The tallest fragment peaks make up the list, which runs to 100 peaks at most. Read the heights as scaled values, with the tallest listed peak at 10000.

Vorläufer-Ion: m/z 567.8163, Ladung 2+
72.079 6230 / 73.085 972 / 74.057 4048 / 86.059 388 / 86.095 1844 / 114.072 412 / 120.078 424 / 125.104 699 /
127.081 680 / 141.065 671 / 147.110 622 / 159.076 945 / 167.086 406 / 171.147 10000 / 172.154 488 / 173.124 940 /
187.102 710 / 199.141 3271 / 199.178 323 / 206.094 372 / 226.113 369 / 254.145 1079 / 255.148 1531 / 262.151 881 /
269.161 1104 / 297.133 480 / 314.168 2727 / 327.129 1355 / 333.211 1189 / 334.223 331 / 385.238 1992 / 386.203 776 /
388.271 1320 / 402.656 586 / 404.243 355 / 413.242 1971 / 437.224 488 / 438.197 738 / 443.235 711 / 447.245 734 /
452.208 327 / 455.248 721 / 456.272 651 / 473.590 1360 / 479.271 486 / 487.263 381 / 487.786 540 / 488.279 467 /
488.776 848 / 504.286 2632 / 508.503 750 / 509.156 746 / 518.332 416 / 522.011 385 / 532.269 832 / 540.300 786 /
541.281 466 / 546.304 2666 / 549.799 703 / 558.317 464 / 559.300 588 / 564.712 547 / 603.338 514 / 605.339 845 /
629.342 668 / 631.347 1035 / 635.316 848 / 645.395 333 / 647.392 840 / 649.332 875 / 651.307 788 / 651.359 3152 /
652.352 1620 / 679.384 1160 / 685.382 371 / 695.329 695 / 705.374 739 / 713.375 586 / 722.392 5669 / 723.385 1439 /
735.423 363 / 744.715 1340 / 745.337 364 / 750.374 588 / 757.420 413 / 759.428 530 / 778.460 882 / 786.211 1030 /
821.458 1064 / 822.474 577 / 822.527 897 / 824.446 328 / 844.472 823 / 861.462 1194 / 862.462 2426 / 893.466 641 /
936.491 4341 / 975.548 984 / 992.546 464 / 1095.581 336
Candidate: VVDVAFK(+43.01)ASR
Certainty: 0.90
Elemental formula: C50H83N15O15
Calculated monoisotopic mass: 1133.6193 Da
Error: -1.1 ppm
Cleavages seen: 6 of 9
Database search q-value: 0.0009
Protein match: ATP synthase subunit d, mitochondrial (L484_014126, W9SNX9)
Protein positions: 8-17
Neutral mass: 1133.618 Da
Residues the ladder does not order: K7-A8, S9-R10
Assignments: a2 = 171.147; immonium V = 72.079; y6 = 722.392; y8 = 936.491; b2 = 199.141; y5 = 651.359; b3 = 314.168; y4 = 504.286; b4 = 413.242; y7 = 821.458; b6 = 631.347; y2 = 262.151; y6-NH3 = 705.374; prec-NH3²⁺ = 559.300; immonium F = 120.078; y4-NH3 = 487.263

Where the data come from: The sample derives from Morus alba. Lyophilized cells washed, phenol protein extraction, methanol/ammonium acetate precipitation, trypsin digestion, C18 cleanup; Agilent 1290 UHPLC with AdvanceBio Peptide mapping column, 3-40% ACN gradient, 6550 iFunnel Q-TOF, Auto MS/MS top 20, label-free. Digestion was done with trypsin. MS2 spectra: CID, acquired on 6550 iFunnel Q-TOF LC/MS.